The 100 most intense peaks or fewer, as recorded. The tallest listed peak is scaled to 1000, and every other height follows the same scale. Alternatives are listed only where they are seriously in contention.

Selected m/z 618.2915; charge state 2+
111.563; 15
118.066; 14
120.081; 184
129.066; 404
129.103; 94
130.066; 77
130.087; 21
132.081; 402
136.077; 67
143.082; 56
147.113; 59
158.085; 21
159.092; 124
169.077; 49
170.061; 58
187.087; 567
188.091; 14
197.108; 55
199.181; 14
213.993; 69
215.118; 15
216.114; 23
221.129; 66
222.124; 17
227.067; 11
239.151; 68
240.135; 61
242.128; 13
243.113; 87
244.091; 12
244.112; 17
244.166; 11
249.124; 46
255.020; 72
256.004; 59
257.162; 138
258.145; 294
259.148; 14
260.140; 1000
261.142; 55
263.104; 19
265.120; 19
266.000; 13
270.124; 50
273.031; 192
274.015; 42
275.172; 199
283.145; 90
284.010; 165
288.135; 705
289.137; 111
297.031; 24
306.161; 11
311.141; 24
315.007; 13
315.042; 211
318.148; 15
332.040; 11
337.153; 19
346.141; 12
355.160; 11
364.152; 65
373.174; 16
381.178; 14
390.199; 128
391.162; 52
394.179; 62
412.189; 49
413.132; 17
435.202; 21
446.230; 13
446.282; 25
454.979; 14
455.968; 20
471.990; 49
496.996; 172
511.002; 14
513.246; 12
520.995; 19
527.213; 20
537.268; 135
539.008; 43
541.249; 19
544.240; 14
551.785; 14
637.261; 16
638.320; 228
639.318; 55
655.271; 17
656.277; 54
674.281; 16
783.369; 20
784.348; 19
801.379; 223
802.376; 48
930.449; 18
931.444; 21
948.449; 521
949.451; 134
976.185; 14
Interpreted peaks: [(147.113, "y1 +K"), (275.172, "y2 +Q"), (390.199, "y3 +D"), (537.268, "y4 +F"), (638.320, "y5 +T"), (801.379, "y6 +Y"), (948.449, "y7 +F"), (288.135, "b2 +TW"), (435.202, "b3 +F"), (129.103, "y1-18"), (130.087, "y1-17"), (257.162, "y2-18"), (258.145, "y2-17"), (373.174, "y3-17"), (783.369, "y6-18"), (784.348, "y6-17"), (270.124, "b2-18"), (260.140, "a2"), (221.129, "internal-TF-28"), (249.124, "internal-TF"), (263.104, "internal-FD"), (265.120, "internal-YT"), (283.145, "internal-FY-28"), (311.141, "internal-FY"), (346.141, "internal-TFD-18"), (364.152, "internal-TFD"), (391.162, "internal-FDQ"), (394.179, "internal-FYT-18"), (412.189, "internal-FYT"), (527.213, "internal-YTFD"), (120.081, "immonium F"), (136.077, "immonium Y"), (159.092, "immonium W"), (259.148, "y2-17 iso1"), (261.142, "a2 iso1"), (289.137, "b2 iso1"), (639.318, "y5 iso1"), (802.376, "y6 iso1"), (949.451, "y7 iso1")]
Top hit: TWFYTFDQK (99%)
Modified residues: none | Molecular formula: C61H78N12O16 | Monoisotopic mass: 1234.5659 Da | Intensity explained: 59% | Backbone bonds with an ion: 7 of 8 | Protein: CD48 antigen (CD48, P09326) | Protein positions: 57-65 | Taxon: Homo sapiens | Observed mass: 1234.568 Da

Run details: The sample was taken from Homo sapiens. Fragmentation was done with HCD.